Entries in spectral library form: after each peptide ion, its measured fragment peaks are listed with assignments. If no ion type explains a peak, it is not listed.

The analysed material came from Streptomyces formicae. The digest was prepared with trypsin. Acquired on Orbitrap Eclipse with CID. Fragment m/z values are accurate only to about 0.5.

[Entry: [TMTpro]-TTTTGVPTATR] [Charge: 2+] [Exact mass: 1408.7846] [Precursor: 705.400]
406.3:136 = b1; 507.3:62 = b2;
528.3:160 = y5-NH3; 545.3:284 = y5;
546.2:27 = y5 isotope; 683.4:625 = y7-H2O;
696.5:1000 = precursor-H2O(2+); 766.5:83 = b5;
802.4:106 = y8; 803.3:30 = y8 isotope;
837.6:91 = a6; 865.5:649 = b6;
866.3:26 = b6 isotope; 903.5:177 = y9;
1004.6:335 = y10; 1063.6:53 = b8;
1235.7:97 = b10
//
Estimated probability: 99%

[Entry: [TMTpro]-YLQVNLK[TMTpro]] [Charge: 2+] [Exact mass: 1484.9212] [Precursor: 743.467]
440.2:254 = a1; 451.3:715 = y1;
468.2:804 = b1; 546.4:30 = y2-H2O;
553.3:91 = a2; 564.4:282 = y2;
581.4:647 = b2; 582.3:60 = b2 isotope;
678.5:983 = y3; 709.4:824 = b3;
734.8:1000 = precursor-H2O(2+); 735.4:259 = precursor-NH3(2+);
777.5:717 = y4; 780.4:75 = a4;
808.5:661 = b4; 887.6:36 = y5-H2O;
888.5:119 = y5-NH3; 905.6:604 = y5;
906.5:131 = y5 isotope; 922.5:511 = b5;
1007.6:74 = a6; 1018.7:988 = y6;
1019.6:118 = y6 isotope; 1035.6:776 = b6;
1036.4:23 = b6 isotope
//
Estimated probability: 99%

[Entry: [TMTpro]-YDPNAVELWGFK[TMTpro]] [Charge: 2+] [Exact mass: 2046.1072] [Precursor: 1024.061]
451.3:104 = y1; 468.3:88 = b1;
583.3:595 = b2; 598.4:49 = y2;
655.4:242 = y3; 656.5:24 = y3 isotope;
794.3:47 = b4; 841.5:198 = y4;
842.4:42 = y4 isotope; 865.4:64 = b5;
954.6:164 = y5; 955.5:25 = y5 isotope;
964.5:188 = b6; 1083.6:165 = y6;
1093.6:185 = b7; 1182.6:91 = y7;
1183.6:22 = y7 isotope; 1206.5:191 = b8;
1253.7:58 = y8; 1254.7:15 = y8 isotope;
1364.7:45 = a9; 1392.7:219 = b9;
1393.7:25 = b9 isotope; 1447.8:43 = y10-NH3;
1449.7:62 = b10; 1450.7:21 = b10 isotope;
1464.8:1000 = y10; 1465.8:257 = y10 isotope;
1579.8:145 = y11; 1580.8:46 = y11 isotope;
1596.8:103 = b11; 1597.7:18 = b11 isotope
//
Estimated probability: 99%